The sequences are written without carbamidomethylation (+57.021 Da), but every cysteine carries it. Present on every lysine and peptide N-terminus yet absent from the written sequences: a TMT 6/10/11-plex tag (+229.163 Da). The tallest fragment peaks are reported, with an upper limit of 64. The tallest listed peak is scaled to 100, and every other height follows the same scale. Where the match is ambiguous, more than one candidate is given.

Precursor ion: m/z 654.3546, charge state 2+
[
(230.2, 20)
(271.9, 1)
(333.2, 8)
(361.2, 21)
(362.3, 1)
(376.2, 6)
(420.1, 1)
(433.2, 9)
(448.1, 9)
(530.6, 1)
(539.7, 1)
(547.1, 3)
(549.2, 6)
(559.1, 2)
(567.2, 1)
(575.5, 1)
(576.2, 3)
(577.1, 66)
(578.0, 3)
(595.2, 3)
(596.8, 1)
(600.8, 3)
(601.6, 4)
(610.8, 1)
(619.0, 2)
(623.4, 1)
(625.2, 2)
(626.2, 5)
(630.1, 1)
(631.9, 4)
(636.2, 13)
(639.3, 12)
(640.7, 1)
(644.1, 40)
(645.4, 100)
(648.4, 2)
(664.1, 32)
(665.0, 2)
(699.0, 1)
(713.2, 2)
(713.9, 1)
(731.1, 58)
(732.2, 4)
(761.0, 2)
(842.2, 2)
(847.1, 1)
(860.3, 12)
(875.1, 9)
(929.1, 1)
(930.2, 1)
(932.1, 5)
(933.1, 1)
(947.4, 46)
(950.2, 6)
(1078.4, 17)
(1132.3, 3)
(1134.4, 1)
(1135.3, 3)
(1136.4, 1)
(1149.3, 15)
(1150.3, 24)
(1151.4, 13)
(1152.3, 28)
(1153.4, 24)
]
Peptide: MSESPNGK
Confidence: 0.99
Theoretical neutral mass: 1306.6957 Da
Backbone bonds with an ion: 7 of 7
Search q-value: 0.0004
Protein's organism: Mus musculus
Order taken from the database: none
Peaks accounted for:
[
(230.2, 20) ?
(271.9, 1) ?
(333.2, 8) a1
(361.2, 21) b1
(362.3, 1) b1 13C
(376.2, 6) y1
(420.1, 1) ?
(433.2, 9) y2
(448.1, 9) b2
(530.6, 1) ?
(539.7, 1) ?
(547.1, 3) y3
(549.2, 6) a3
(559.1, 2) b3-H2O
(567.2, 1) ?
(575.5, 1) ?
(576.2, 3) ?
(577.1, 66) b3
(578.0, 3) b3 13C
(595.2, 3) ?
(596.8, 1) ?
(600.8, 3) ?
(601.6, 4) ?
(610.8, 1) ?
(619.0, 2) ?
(623.4, 1) ?
(625.2, 2) ?
(626.2, 5) y4-H2O
(630.1, 1) ?
(631.9, 4) ?
(636.2, 13) a4
(639.3, 12) ?
(640.7, 1) ?
(644.1, 40) y4
(645.4, 100) precursor-H2O++
(648.4, 2) ?
(664.1, 32) b4
(665.0, 2) b4 13C
(699.0, 1) ?
(713.2, 2) ?
(713.9, 1) ?
(731.1, 58) y5
(732.2, 4) y5 13C
(761.0, 2) ?
(842.2, 2) y6-H2O
(847.1, 1) ?
(860.3, 12) y6
(875.1, 9) b6
(929.1, 1) ?
(930.2, 1) ?
(932.1, 5) b7
(933.1, 1) b7 13C
(947.4, 46) y7
(950.2, 6) ?
(1078.4, 17) ?
(1132.3, 3) ?
(1134.4, 1) ?
(1135.3, 3) ?
(1136.4, 1) ?
(1149.3, 15) ?
(1150.3, 24) ?
(1151.4, 13) ?
(1152.3, 28) ?
(1153.4, 24) ?
]

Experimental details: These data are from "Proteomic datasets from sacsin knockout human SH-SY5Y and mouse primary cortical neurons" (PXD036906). Source organism: Mus musculus. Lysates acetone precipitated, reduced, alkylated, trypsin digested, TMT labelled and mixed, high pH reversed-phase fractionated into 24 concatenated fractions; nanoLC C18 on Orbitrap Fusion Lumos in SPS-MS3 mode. The digest was prepared with trypsin. Fragmentation used: CID. Fragment tolerance: 0.5 m/z.